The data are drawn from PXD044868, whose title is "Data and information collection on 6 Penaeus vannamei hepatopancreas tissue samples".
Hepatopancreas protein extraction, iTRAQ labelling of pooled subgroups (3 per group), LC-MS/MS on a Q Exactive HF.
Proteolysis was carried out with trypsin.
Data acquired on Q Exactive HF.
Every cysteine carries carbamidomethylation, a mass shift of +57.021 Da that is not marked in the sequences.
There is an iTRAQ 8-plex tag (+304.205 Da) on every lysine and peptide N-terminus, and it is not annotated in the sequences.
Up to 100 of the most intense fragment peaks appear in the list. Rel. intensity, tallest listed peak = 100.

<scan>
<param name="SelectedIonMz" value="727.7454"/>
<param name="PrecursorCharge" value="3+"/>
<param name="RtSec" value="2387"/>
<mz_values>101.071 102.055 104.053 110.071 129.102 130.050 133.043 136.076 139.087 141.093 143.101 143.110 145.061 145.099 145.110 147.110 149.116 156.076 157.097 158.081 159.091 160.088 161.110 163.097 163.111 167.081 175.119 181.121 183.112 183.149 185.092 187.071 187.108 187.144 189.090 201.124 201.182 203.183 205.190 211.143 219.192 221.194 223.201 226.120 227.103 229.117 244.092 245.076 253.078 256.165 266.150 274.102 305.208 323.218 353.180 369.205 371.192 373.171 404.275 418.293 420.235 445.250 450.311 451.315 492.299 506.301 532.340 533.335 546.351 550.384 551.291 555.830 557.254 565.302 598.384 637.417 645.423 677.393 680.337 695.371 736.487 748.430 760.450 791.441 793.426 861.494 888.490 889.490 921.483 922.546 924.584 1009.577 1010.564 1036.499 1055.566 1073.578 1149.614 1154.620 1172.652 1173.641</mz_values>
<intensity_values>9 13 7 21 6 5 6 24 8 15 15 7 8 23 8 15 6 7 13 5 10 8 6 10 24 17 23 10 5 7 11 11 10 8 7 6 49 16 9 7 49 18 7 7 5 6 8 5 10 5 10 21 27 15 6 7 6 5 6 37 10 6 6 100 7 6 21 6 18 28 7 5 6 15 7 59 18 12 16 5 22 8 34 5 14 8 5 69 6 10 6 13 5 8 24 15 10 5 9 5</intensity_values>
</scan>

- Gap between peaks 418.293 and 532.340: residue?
  The step is 114.047; asparagine (N) has residue mass 114.043 and matches it.

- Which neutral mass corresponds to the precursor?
  Evaluating 3 × (m/z − 1.00728) gives 2180.214 Da.

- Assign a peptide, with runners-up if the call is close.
  - LNIDEPSVSGEVSVK [firm, 99%]

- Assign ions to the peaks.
  451.315 [y1], 550.384 [y2], 637.417 [y3], 736.487 [y4], 922.546 [y6], 1009.577 [y7], 418.293 [b1], 532.340 [b2], 645.423 [b3], 760.450 [b4], 889.490 [b5], 1073.578 [b7], 1172.652 [b8], 1055.566 [b7-H2O], 1154.620 [b8-H2O], 861.494 [a5], 274.102 [int(SGE)], 371.192 [int(PSVS)], 373.171 [int(VSGE)], 557.254 [int(PSVSGE)], 102.055 [E immonium]